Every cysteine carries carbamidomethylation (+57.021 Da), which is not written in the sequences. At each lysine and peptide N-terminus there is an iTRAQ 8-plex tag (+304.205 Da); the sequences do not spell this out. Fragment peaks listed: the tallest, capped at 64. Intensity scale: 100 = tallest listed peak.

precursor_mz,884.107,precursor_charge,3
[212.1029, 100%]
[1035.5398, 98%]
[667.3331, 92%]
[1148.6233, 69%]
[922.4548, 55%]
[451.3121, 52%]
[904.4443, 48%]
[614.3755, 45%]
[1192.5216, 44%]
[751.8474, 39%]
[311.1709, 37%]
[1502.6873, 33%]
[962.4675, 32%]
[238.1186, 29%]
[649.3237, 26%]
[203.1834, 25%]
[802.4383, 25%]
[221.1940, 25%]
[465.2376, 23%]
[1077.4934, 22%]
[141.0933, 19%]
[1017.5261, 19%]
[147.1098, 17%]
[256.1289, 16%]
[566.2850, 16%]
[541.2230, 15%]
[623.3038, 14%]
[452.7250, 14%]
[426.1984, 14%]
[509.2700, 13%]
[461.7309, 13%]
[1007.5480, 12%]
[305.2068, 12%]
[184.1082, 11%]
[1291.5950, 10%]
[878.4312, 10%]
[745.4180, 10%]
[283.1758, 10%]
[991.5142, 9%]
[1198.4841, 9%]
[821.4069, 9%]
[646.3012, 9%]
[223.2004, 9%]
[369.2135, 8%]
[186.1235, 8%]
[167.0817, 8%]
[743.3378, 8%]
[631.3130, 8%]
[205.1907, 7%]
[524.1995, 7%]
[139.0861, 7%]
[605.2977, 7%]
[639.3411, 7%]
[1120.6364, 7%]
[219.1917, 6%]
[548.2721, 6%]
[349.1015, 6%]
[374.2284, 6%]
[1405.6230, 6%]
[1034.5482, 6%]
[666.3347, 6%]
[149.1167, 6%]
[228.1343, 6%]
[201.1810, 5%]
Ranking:
#1 CTTPGTLIPNVN[Deamidated]DCGMYK	very strong
PTMs: deamidation on N12
Formula: C99[13C]14H184N28[15N]2O36S3
Theoretical neutral mass: 2649.3062 Da
Share of listed intensity explained: 78%
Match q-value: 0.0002
Precursor neutral mass: 2649.299 Da
Matched peaks:
184.11,internal-PN-CO
212.10,internal-PN
238.12,internal-TPG-H2O
256.13,internal-TPG
311.17,internal-PNV
369.21,internal-PGTL
426.20,internal-PNVN[Deamidated]
451.31,y1
465.24,b1
541.22,internal-PNVN[Deamidated]D
548.27,b2-H2O
566.29,b2
614.38,y2
639.34,a3
646.30,y8++
649.32,b3-H2O
667.33,b3
743.34,y10-NH3++
745.42,y3
751.85,y10++
802.44,y4
821.41,b5
878.43,prec-NH3+++
904.44,b6-H2O
922.45,b6
962.47,y5
1007.55,a7
1017.53,b7-H2O
1035.54,b7
1077.49,y6
1148.62,b8
1192.52,y7
1291.60,y8
1405.62,y9
1502.69,y10

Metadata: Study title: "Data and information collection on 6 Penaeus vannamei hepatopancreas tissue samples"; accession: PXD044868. Sample from Penaeus vannamei. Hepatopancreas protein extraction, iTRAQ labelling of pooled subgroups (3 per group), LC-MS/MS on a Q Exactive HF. Sample conditions: material: hepatopancreas; treatment: white spot syndrome virus infection; time: 12 h post infection. Enzymatic digestion was performed using trypsin. Acquisition was done on Q Exactive HF.